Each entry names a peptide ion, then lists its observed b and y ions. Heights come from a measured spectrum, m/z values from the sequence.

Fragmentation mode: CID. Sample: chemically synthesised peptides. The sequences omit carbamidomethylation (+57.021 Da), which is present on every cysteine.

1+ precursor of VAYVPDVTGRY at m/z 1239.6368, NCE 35
mass=395.204 | y=4 | id=y3,
mass=433.245 | y=2 | id=b4,
mass=496.251 | y=5 | id=y4,
mass=530.297 | y=1 | id=b5,
mass=595.320 | y=100 | id=y5,
mass=645.324 | y=5 | id=b6,
mass=710.347 | y=3 | id=y6,
mass=744.393 | y=3 | id=b7,
mass=807.400 | y=22 | id=y7,
mass=845.440 | y=2 | id=b8,
mass=902.462 | y=1 | id=b9,
mass=906.468 | y=9 | id=y8,
mass=1058.563 | y=41 | id=b10,
mass=1069.531 | y=11 | id=y9,
mass=1140.568 | y=3 | id=y10

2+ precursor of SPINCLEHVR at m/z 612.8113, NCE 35
mass=175.119 | y=7 | id=y1,
mass=185.092 | y=4 | id=b2,
mass=274.187 | y=17 | id=y2,
mass=298.176 | y=16 | id=b3,
mass=327.190 | y=3 | id=y5^2,
mass=407.205 | y=8 | id=y6^2,
mass=411.246 | y=55 | id=y3,
mass=412.219 | y=23 | id=b4,
mass=464.227 | y=28 | id=y7^2,
mass=476.221 | y=6 | id=b8^2,
mass=520.769 | y=54 | id=y8^2,
mass=525.755 | y=8 | id=b9^2,
mass=540.289 | y=48 | id=y4,
mass=569.295 | y=81 | id=y9^2,
mass=572.250 | y=15 | id=b5,
mass=653.373 | y=36 | id=y5,
mass=685.334 | y=9 | id=b6,
mass=813.404 | y=54 | id=y6,
mass=814.376 | y=27 | id=b7,
mass=927.447 | y=100 | id=y7,
mass=951.435 | y=17 | id=b8,
mass=1040.531 | y=21 | id=y8,
mass=1050.504 | y=30 | id=b9,
mass=1137.583 | y=1 | id=y9

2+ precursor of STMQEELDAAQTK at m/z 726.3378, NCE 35
mass=248.160 | y=14 | id=y2,
mass=317.164 | y=4 | id=y6^2,
mass=320.127 | y=3 | id=b3,
mass=373.706 | y=2 | id=y7^2,
mass=376.219 | y=35 | id=y3,
mass=438.227 | y=1 | id=y8^2,
mass=447.256 | y=52 | id=y4,
mass=448.186 | y=19 | id=b4,
mass=502.748 | y=3 | id=y9^2,
mass=518.293 | y=39 | id=y5,
mass=566.778 | y=18 | id=y10^2,
mass=577.229 | y=25 | id=b5,
mass=632.298 | y=93 | id=y11^2,
mass=633.320 | y=100 | id=y6,
mass=706.271 | y=24 | id=b6,
mass=746.404 | y=53 | id=y7,
mass=819.355 | y=40 | id=b7,
mass=875.447 | y=69 | id=y8,
mass=934.382 | y=27 | id=b8,
mass=1004.490 | y=85 | id=y9,
mass=1005.419 | y=45 | id=b9,
mass=1076.456 | y=44 | id=b10,
mass=1132.548 | y=29 | id=y10,
mass=1204.515 | y=28 | id=b11,
mass=1263.589 | y=12 | id=y11,
mass=1305.563 | y=6 | id=b12,
mass=1364.636 | y=1 | id=y12

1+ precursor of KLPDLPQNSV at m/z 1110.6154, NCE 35
mass=319.161 | y=1 | id=y3,
mass=339.239 | y=1 | id=b3,
mass=447.220 | y=2 | id=y4,
mass=454.266 | y=3 | id=b4,
mass=544.273 | y=87 | id=y5,
mass=567.350 | y=20 | id=b5,
mass=657.357 | y=51 | id=y6,
mass=664.403 | y=2 | id=b6,
mass=772.384 | y=1 | id=y7,
mass=792.461 | y=7 | id=b7,
mass=869.436 | y=100 | id=y8,
mass=906.504 | y=10 | id=b8,
mass=982.520 | y=22 | id=y9,
mass=993.536 | y=15 | id=b9

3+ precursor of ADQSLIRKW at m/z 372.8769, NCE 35
mass=187.071 | y=15 | id=b2,
mass=205.097 | y=1 | id=y1,
mass=245.150 | y=1 | id=y3^2,
mass=301.692 | y=2 | id=y4^2,
mass=315.130 | y=1 | id=b3,
mass=333.192 | y=1 | id=y2,
mass=358.234 | y=3 | id=y5^2,
mass=392.719 | y=1 | id=b7^2,
mass=401.750 | y=15 | id=y6^2,
mass=402.162 | y=7 | id=b4,
mass=465.780 | y=100 | id=y7^2,
mass=489.293 | y=1 | id=y3,
mass=515.246 | y=6 | id=b5,
mass=523.293 | y=37 | id=y8^2,
mass=602.377 | y=1 | id=y4,
mass=628.330 | y=1 | id=b6,
mass=715.461 | y=1 | id=y5,
mass=784.431 | y=1 | id=b7,
mass=802.493 | y=1 | id=y6

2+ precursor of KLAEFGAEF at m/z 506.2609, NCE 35
mass=166.086 | y=35 | id=y1,
mass=242.186 | y=18 | id=b2,
mass=295.129 | y=14 | id=y2,
mass=295.171 | y=14 | id=b5^2,
mass=313.223 | y=9 | id=b3,
mass=359.200 | y=3 | id=b7^2,
mass=366.166 | y=2 | id=y3,
mass=423.187 | y=25 | id=y4,
mass=423.721 | y=25 | id=b8^2,
mass=442.266 | y=33 | id=b4,
mass=570.256 | y=31 | id=y5,
mass=589.334 | y=28 | id=b5,
mass=646.356 | y=6 | id=b6,
mass=699.298 | y=11 | id=y6,
mass=717.393 | y=49 | id=b7,
mass=770.336 | y=5 | id=y7,
mass=846.436 | y=100 | id=b8,
mass=883.420 | y=1 | id=y8

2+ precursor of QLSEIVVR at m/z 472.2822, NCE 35
mass=175.119 | y=22 | id=y1,
mass=242.150 | y=16 | id=b2,
mass=274.187 | y=58 | id=y2,
mass=308.195 | y=1 | id=y5^2,
mass=329.182 | y=2 | id=b3,
mass=351.711 | y=18 | id=y6^2,
mass=373.256 | y=100 | id=y3,
mass=408.253 | y=4 | id=y7^2,
mass=458.225 | y=3 | id=b4,
mass=486.340 | y=55 | id=y4,
mass=571.309 | y=11 | id=b5,
mass=615.382 | y=10 | id=y5,
mass=670.377 | y=2 | id=b6,
mass=702.414 | y=46 | id=y6,
mass=769.445 | y=2 | id=b7,
mass=815.499 | y=3 | id=y7